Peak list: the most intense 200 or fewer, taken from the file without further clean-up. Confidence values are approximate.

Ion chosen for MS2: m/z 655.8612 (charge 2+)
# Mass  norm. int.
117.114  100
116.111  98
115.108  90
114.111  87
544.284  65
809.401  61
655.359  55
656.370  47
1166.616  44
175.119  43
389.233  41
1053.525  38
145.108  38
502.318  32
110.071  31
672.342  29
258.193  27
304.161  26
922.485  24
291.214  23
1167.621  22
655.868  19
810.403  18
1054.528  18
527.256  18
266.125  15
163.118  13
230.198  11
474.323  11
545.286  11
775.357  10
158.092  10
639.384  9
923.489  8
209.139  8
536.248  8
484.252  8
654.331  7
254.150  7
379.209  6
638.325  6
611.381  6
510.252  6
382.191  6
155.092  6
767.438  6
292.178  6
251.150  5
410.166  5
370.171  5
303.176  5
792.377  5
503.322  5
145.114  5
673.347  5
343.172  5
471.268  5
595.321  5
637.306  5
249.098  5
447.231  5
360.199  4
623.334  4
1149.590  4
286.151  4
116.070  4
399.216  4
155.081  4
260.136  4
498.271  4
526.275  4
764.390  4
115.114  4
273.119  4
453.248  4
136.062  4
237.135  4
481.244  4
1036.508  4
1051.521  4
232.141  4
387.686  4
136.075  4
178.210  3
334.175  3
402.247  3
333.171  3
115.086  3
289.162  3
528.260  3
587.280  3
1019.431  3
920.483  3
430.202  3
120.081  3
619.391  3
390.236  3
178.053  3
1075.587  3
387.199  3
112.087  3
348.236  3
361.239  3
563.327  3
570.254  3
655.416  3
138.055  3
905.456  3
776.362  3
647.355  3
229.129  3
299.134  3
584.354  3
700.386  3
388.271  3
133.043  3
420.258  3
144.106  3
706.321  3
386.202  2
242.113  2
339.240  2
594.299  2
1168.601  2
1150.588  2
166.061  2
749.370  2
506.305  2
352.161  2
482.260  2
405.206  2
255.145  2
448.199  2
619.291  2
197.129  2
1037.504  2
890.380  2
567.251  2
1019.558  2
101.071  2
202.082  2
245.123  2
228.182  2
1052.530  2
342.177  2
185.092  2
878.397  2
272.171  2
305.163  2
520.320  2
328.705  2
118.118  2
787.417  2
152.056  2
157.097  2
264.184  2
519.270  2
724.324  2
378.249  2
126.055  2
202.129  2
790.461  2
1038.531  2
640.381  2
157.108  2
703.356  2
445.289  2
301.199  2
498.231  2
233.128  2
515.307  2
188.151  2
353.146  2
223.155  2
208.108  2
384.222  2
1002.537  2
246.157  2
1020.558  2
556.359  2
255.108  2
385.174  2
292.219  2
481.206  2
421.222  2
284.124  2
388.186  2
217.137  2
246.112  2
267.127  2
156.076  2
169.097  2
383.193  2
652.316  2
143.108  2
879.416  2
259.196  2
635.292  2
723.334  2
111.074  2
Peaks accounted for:
mz,ion
101.071,imm. Q
110.071,imm. H
111.074,imm. H M+1
112.087,imm. R-NH3
114.111,reporter
115.108,reporter
115.114,reporter
116.111,reporter
117.114,reporter
118.118,reporter M+1
145.108,whole tag
157.097,internal-PS-CO
157.108,y1-H2O
158.092,y1-NH3
175.119,y1
185.092,internal-PS
202.082,internal-SGG
223.155,internal-IH-CO
229.129,y2-NH3
230.198,a1
242.113,internal-PSG
246.157,y2
251.150,internal-IH
258.193,b1
259.196,b1 M+1
266.125,internal-HQ
267.127,internal-HQ M+1
273.119,internal-SGGA
286.151,y3-NH3
299.134,internal-PSGG
303.176,y3
343.172,y4-NH3
360.199,y4
361.239,a2
370.171,internal-QPSG
379.209,internal-IHQ
382.191,internal-MIH
383.193,internal-MIH M+1
384.222,b5++
389.233,b2
390.236,b2 M+1
405.206,y8++
430.202,y5-NH3
447.231,y5
474.323,a3
502.318,b3
503.322,b3 M+1
510.252,internal-MIHQ
526.275,y6-H2O
527.256,y6-NH3
528.260,y6-NH3 M+1
544.284,y6
545.286,y6 M+1
672.342,y7
673.347,y7 M+1
767.438,b5
792.377,y8-NH3
809.401,y8
810.403,y8 M+1
905.456,y9-NH3
922.485,y9
923.489,y9 M+1
1036.508,y10-NH3
1037.504,y10-NH3 M+1
1053.525,y10
1054.528,y10 M+1
Hits:
1. [+144.1021]-IMIHQPSGGAR 99%
PTMs: an iTRAQ 4-plex tag on the N-terminus; Precursor error: +2.4 ppm; Matched intensity: 63%; Protein: ATP-dependent Clp protease proteolytic subunit, mitochondrial (Clpp, O88696); Position in protein: 171-181; Protein's organism: Mus musculus; Order not fixed by the main ion series: none

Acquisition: In terms of species, the sample is from Mus musculus. Sample conditions: material: sperm; itraq mix: Cmtm4 knockout and wild type. The digestion used trypsin. Instrument used: Q Exactive.